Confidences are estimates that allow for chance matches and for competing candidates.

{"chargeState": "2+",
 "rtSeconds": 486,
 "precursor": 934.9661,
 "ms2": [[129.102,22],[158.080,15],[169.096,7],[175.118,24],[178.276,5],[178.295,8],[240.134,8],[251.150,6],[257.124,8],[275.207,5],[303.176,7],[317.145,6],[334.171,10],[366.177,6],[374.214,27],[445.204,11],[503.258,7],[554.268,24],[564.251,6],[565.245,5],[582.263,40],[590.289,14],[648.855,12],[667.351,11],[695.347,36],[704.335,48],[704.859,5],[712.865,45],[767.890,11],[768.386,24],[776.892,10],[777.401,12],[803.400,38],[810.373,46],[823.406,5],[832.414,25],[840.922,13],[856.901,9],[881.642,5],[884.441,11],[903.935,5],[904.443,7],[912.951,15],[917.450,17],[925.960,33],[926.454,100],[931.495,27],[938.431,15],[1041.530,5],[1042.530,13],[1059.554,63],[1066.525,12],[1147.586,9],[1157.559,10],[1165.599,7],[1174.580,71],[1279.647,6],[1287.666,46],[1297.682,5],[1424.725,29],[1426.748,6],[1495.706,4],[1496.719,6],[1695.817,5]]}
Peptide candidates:
1) TSQQHLDQKVNSEAQR (prob. 99%)
Modifications: none | Calculated mass: 1867.9137 Da | Cleavages seen: 15 of 15 | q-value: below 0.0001 | Protein: Coiled-coil domain-containing protein 13 (Ccdc13, D3YV10) | Protein's organism: Mus musculus | Neutral mass: 1867.918 Da | Stretches of unproven order: none
Annotated peaks: 175.118: y1; 303.176: y2; 374.214: y3; 503.258: y4; 590.289: y5; 704.335: y6; 803.400: y7; 931.495: y8; 1059.554: y9; 1174.580: y10; 1287.666: y11; 1424.725: y12; 712.865: y12^2; 776.892: y13^2; 840.922: y14^2; 884.441: y15^2; 317.145: b3; 445.204: b4; 582.263: b5; 695.347: b6; 810.373: b7; 938.431: b8; 1066.525: b9; 1165.599: b10; 1279.647: b11; 1495.706: b13; 1042.530: y9-NH3; 1157.559: y10-NH3; 767.890: y13-H2O^2; 768.386: y13-NH3^2; 832.414: y14-NH3^2; 564.251: b5-H2O; 1147.586: b10-H2O; 554.268: a5; 667.351: a6; 925.960: parent-H2O^2; 926.454: parent-NH3^2; 251.150: internal HL; 257.124: internal QQ; 366.177: internal HLD; 1496.719: b13 iso1

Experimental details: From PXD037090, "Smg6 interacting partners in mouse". Material from Mus musculus was analysed. Experimental condition: material: chromatoid body from testis; genotype: Smg6 germ-cell conditional knockout (Ngn3-Cre); extract: DDX4 immunoprecipitation (chromatoid body isolation). Digested with trypsin. MS2 spectra: HCD, acquired on LTQ Orbitrap Elite.